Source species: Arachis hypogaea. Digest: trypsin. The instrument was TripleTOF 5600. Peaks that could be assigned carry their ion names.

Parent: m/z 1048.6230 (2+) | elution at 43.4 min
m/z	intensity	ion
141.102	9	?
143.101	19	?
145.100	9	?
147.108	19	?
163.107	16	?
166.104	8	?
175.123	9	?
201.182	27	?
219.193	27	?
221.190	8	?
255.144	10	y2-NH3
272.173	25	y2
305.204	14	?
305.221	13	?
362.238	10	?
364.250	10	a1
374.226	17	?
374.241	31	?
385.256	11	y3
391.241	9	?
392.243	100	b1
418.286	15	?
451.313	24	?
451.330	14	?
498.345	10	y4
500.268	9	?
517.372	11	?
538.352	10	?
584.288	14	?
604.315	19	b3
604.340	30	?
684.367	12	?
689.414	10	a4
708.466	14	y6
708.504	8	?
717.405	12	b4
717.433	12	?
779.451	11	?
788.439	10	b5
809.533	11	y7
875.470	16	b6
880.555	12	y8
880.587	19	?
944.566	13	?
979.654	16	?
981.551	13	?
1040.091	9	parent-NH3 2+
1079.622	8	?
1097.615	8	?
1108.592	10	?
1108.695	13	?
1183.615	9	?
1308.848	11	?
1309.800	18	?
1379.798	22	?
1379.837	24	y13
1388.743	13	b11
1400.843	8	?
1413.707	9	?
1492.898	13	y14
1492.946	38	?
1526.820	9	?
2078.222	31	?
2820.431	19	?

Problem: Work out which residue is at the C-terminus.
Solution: R = arginine.

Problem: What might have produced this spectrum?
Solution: (itraq8)-SPDIASLEVATPILIPR
Confidence in the match: 0.99

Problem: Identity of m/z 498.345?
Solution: The ion observed at m/z 498.345 is y4. It represents the last 4 residues (LIPR), charge 1+.

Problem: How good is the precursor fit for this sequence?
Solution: The error is +5.7 ppm, given a calculated m/z of 1048.6171.

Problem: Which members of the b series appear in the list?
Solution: b1, b3, b4, b5, b6 and b11.

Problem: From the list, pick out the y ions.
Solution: y2, y3, y4, y6, y7, y8, y13 and y14.